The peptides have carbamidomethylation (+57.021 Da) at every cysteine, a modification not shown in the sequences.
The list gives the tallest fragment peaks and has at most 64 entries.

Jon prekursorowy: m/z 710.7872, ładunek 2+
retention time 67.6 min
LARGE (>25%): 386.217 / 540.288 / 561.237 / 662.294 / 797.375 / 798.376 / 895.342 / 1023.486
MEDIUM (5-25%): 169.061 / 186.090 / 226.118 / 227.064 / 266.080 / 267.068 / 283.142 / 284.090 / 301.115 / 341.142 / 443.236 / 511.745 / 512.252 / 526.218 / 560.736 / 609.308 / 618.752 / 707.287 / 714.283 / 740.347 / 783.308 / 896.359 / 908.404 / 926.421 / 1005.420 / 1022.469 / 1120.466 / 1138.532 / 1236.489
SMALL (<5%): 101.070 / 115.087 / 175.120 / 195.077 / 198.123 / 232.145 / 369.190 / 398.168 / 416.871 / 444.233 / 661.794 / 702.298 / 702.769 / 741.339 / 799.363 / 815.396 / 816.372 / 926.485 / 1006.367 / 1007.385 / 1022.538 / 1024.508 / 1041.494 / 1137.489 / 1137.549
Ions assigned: 175.120 -> y1, 232.145 -> y2, 386.217 -> y4, 443.236 -> y5, 540.288 -> y6, 707.287 -> y7, 895.342 -> y9, 1120.466 -> y11, 560.736 -> y11++, 186.090 -> b2, 301.115 -> b3, 398.168 -> b4, 526.218 -> b5, 714.283 -> b7, 369.190 -> y4-NH3, 609.308 -> y7-H3PO4, 740.347 -> y8-H3PO4, 797.375 -> y9-H3PO4, 1006.367 -> y10-NH3, 1022.469 -> y11-H3PO4, 511.745 -> y11-H3PO4++, 1137.489 -> y12-H3PO4, 169.061 -> b2-NH3, 284.090 -> b3-NH3, 783.308 -> b8-H3PO4, 661.794 -> precursor-H3PO4++, 198.123 -> internal-PQ-CO, 226.118 -> internal-PQ, 283.142 -> internal-PQG, 101.070 -> imm Q
Possible peptides:
- GQDPQGMS(+79.97)PGPGGR: confident
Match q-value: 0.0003
Precursor neutral mass: 1419.560 Da

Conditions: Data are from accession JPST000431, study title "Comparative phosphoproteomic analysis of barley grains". Sample conditions: organism: Hordeum vulgare; material: seed embryo; extract: phosphopeptide enrichment (HAMMOC). The digestion used trypsin. The measurements were made on TripleTOF 5600.